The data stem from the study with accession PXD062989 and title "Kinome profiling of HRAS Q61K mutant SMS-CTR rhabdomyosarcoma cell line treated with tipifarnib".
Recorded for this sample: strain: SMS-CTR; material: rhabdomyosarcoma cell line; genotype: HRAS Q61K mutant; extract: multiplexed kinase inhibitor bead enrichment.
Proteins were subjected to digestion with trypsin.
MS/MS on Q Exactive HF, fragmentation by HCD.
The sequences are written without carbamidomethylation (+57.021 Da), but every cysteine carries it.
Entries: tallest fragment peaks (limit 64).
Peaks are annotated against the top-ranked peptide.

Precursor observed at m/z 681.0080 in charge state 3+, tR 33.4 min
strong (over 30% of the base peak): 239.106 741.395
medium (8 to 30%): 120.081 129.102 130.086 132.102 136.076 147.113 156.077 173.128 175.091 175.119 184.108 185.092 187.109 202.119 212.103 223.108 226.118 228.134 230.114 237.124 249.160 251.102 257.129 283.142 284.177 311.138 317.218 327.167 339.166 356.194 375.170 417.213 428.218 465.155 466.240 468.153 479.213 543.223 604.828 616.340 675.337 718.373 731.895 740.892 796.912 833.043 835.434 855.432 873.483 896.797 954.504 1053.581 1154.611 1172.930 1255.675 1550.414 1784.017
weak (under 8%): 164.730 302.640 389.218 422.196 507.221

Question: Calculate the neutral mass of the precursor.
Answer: A neutral mass of 2040.002 Da follows from (m/z − 1.00728) × 3.

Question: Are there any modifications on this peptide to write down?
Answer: None to report.

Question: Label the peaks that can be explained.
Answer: y1 +K 147.11, y3 +GI 317.22, y7 718.37, y8 +H 855.43, y8^2 428.22, y9 +V 954.50, y11 +TV 1154.61, y12 +T 1255.68, y14^2 +PQ 740.89, b2 +QT 230.11, y1-H2O 129.10, y1-NH3 130.09, b2-H2O 212.10, b3-H2O 283.14, b5-H2O 543.22, a2 202.12, precursor-NH3^3 675.34, int(PQT) 327.17, y14^2 M+1 741.40

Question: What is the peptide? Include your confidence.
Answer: QTAMEPQTTVVHNATDGIK
Confidence in the match: almost certain, 99%

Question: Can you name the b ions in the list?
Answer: b2.